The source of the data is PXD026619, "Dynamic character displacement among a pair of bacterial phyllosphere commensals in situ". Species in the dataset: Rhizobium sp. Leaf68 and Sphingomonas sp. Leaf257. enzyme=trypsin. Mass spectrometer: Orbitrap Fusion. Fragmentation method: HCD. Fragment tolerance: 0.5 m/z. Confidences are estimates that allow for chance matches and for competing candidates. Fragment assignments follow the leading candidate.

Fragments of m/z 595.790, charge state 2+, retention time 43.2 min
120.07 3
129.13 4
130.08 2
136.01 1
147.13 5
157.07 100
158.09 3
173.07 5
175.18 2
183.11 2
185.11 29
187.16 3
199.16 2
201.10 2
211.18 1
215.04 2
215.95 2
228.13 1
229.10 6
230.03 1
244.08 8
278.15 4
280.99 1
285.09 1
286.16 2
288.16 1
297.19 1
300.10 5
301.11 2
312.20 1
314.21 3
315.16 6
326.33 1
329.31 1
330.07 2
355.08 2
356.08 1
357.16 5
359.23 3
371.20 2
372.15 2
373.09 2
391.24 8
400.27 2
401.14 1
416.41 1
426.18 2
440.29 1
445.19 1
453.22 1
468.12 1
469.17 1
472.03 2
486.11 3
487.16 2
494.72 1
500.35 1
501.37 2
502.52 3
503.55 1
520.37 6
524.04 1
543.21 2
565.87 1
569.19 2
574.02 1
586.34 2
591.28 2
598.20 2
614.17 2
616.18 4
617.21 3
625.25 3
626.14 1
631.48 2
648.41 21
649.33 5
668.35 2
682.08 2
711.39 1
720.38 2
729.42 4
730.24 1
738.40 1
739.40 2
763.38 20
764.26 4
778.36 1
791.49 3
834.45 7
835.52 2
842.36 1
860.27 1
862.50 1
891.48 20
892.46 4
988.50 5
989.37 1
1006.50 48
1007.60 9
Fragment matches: [(157.07, "a2"), (1006.50, "y10"), (185.11, "b2"), (648.41, "y6"), (763.38, "y7"), (891.48, "y9"), (1007.60, "y10 isotope"), (391.24, "y3"), (834.45, "y8"), (520.37, "y4"), (988.50, "y10-H2O"), (649.33, "y6 isotope"), (147.13, "y1"), (300.10, "b3"), (357.16, "b4"), (278.15, "y2"), (129.13, "y1-H2O"), (892.46, "y9 isotope"), (764.26, "y7 isotope"), (591.28, "y5"), (835.52, "y8 isotope"), (989.37, "y10-H2O isotope")]
Top hit: AIDGADGAELMK (near certain, 99%)
Mods: none | Molecular formula: C49H83N13O19S | Calculated monoisotopic mass: 1189.5649 Da | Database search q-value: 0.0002 | Residues whose order the peaks leave open: A1-I2